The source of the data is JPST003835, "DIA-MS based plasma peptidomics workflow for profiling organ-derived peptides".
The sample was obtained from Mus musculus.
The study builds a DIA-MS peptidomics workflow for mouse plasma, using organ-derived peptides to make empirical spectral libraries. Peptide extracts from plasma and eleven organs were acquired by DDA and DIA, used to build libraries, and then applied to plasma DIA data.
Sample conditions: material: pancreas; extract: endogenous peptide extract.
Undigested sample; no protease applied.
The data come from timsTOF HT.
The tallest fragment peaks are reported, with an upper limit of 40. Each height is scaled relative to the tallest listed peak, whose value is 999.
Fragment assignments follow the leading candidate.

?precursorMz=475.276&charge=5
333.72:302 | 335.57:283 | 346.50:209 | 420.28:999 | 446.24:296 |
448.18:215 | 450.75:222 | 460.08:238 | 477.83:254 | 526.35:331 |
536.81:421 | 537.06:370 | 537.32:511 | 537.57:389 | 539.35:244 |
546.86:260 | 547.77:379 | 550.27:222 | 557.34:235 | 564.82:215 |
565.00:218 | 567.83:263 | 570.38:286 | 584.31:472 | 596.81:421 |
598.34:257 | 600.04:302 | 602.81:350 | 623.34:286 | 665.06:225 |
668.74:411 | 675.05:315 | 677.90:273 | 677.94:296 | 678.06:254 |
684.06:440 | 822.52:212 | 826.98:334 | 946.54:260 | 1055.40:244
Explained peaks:
420.28	y7++
526.35	y9++
677.90	y12++
822.52	y7-NH3
Candidate: DIPSYKWKTDSVIGPIRLKR
Estimated confidence: low, 60%